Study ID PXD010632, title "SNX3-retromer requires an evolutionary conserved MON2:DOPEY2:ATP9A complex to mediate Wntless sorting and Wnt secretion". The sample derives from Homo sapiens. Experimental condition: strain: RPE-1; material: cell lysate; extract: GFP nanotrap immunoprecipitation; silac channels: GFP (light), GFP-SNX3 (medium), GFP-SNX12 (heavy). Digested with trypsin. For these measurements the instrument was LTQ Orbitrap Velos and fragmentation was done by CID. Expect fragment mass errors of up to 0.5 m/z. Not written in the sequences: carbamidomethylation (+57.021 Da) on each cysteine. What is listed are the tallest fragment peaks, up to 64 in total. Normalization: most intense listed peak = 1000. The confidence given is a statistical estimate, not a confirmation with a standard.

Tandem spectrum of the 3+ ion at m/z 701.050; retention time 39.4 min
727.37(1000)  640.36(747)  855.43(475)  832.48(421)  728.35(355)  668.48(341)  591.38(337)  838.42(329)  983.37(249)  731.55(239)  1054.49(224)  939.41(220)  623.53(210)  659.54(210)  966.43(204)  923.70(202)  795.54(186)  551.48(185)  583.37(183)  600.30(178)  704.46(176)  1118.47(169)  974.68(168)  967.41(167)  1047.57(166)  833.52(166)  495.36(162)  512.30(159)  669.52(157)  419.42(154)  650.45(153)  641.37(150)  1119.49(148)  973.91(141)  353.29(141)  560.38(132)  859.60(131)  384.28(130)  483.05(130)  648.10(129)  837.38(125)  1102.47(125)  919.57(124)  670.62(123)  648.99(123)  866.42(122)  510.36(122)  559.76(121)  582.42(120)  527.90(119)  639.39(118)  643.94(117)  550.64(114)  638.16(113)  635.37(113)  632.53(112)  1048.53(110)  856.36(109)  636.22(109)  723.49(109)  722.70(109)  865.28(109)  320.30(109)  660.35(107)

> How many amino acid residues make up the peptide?
20 residues.

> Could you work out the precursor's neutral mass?
The m/z less the proton mass (1.00728), all multiplied by 3, is 2100.128 Da.

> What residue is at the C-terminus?
Residue: lysine (K).

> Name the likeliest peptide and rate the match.
K[+8.0142]AAAQLLQSQAQQSGAQQTK[+8.0142] (99%)

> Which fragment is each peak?
384.28 y3, 512.30 y4, 583.37 y5, 640.36 y6, 727.37 y7, 855.43 y8, 1054.49 y10, 527.90 y10++, 635.37 y12++, 591.38 b6, 704.46 b7, 832.48 b8, 919.57 b9, 1047.57 b10, 559.76 b11++, 731.55 b14++, 795.54 b16++, 859.60 b17++, 923.70 b18++, 837.38 y8-H2O, 838.42 y8-NH3, 966.43 y9-NH3, 973.91 b19++ or y19-H2O++, 983.37 y9 or y19++, 641.37 y6 isotope, 728.35 y7 isotope, 833.52 b8 isotope, 856.36 y8 isotope, 1048.53 b10 isotope

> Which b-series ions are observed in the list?
b6, b7, b8, b9, b10, b11, b14, b16, b17 and b18.